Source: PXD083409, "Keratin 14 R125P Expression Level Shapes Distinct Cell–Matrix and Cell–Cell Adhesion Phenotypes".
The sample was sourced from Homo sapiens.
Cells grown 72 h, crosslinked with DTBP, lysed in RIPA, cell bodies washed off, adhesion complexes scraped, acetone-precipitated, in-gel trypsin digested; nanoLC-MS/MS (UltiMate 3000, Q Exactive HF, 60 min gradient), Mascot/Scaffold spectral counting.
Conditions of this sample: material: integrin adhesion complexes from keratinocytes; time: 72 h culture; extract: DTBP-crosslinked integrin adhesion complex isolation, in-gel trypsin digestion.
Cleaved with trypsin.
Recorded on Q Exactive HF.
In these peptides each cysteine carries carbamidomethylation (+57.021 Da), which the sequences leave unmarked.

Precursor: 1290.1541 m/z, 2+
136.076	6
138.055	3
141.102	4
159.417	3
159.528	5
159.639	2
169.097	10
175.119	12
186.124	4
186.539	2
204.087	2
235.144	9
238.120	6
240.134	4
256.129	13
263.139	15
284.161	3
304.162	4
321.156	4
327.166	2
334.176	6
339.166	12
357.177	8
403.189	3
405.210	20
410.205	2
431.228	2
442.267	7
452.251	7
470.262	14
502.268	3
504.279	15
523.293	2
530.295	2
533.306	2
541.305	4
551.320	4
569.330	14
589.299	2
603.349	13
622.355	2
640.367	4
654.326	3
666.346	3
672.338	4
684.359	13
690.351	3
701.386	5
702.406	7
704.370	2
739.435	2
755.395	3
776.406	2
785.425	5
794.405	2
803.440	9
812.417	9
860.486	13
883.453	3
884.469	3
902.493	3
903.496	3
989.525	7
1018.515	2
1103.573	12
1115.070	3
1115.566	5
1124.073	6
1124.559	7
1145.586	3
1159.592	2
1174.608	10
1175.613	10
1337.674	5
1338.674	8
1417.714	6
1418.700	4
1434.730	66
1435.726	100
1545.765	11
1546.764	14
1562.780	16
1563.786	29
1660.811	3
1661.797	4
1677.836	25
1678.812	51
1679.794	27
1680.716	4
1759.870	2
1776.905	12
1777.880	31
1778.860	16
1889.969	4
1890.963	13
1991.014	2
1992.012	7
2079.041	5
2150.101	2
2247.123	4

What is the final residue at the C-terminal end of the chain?
Arginine [R].

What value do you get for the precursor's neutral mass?
In daltons, 2578.294, from (m/z − 1.00728) × 2.

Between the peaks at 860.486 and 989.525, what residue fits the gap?
Gap of 129.039 observed, consistent with residue mass 129.043 for glutamate (E).

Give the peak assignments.
- 175.119: y1 +R
- 304.162: y2 +E
- 405.210: y3 +T
- 504.279: y4 +V
- 603.349: y5 +V
- 702.406: y6 +V
- 860.486: y8 +GT
- 989.525: y9 +E
- 1103.573: y10 +N
- 1174.608: y11 +A
- 1337.674: y12 +Y
- 1434.730: y13 +P
- 1562.780: y14 +Q
- 1776.905: y16 +VD
- 1889.969: y17 +L
- 1991.014: y18 +T
- 263.139: b2 +VY
- 334.176: b3 +A
- 431.228: b4 +P
- 502.268: b5 +A
- 589.299: b6 +S
- 690.351: b7 +T
- 803.440: b8 +L
- 902.493: b9 +V
- 1145.586: b11 +DQ
- 1417.714: y13-NH3
- 1545.765: y14-NH3
- 1759.870: y16-NH3
- 1115.070: y21-NH3++
- 672.338: b7-H2O
- 785.425: b8-H2O
- 235.144: a2
- 238.120: int. PAS-H2O
- 240.134: int. APA
- 256.129: int. PAS
- 327.166: int. APAS
- 357.177: int. PAST
- 470.262: int. PASTL
- 569.330: int. PASTLV
- 136.076: imm(Y)
- 903.496: b9 isotope
- 1115.566: y21-NH3++ isotope
- 1175.613: y11 isotope
- 1338.674: y12 isotope
- 1435.726: y13 isotope
- 1546.764: y14-NH3 isotope
- 1563.786: y14 isotope

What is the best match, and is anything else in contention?
VYAPASTLVDQPYANEGTVVVTER
Confidence in the match: 99%

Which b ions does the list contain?
b2, b3, b4, b5, b6, b7, b8, b9 and b11.

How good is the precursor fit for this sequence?
With a calculated m/z of 1290.1530, the error comes to +0.8 ppm.

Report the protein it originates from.
Desmoglein-2 (DSG2, Q14126), residues 967 to 990.

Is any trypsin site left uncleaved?
None were missed.